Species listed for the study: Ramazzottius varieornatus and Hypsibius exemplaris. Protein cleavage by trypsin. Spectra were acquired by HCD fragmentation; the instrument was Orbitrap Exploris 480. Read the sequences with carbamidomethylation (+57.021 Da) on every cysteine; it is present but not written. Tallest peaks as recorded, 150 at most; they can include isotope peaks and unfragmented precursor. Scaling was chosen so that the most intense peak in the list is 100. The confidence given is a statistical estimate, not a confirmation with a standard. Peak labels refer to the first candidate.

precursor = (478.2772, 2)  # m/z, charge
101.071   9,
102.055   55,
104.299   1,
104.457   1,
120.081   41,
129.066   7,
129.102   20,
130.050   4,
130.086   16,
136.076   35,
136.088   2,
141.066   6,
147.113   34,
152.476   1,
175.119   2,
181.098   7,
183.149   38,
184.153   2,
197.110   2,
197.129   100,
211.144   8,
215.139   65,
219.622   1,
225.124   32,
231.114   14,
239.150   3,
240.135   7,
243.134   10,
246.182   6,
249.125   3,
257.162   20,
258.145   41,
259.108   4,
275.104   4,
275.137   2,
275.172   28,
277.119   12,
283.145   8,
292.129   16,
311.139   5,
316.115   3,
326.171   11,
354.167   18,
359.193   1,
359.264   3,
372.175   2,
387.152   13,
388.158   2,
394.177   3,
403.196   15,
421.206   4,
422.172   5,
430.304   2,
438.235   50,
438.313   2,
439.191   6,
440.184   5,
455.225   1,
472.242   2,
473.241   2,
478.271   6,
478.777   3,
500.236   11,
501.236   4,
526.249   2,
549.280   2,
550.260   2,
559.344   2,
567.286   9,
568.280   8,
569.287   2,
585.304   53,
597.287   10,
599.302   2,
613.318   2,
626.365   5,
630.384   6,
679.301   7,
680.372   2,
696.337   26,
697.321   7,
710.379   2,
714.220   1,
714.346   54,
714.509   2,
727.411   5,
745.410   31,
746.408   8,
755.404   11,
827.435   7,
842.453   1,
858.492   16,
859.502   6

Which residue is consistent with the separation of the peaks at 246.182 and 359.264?
gap=113.082; residue=leucine or isoleucine (L/I); residue mass=113.084

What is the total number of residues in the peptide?
9 residues long.

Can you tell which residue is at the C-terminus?
It is lysine (K).

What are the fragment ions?
  102.055 imm E
  129.102 y(1)-H2O+
  130.086 y(1)-NH3+
  147.113 y(1)+
  183.149 a(2)+
  184.153 a(2)+ iso1
  211.144 b(2)+
  246.182 y(2)+
  326.171 b(3)+
  359.264 y(3)+
  430.304 y(4)+
  526.249 b(5)+
  559.344 y(5)+
  597.287 b(6)+
  630.384 y(6)+
  710.379 b(7)+
  745.410 y(7)+
  746.408 y(7)+ iso1
  858.492 y(8)+
  859.502 y(8)+ iso1

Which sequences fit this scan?
- PIDAEAIVK (99%)

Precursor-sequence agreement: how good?
Calculated m/z: 478.2766; error: +1.3 ppm.

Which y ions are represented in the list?
y1, y2, y3, y4, y5, y6, y7 and y8.

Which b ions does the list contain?
b2, b3, b5, b6 and b7.

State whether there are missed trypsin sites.
Missed sites: 0.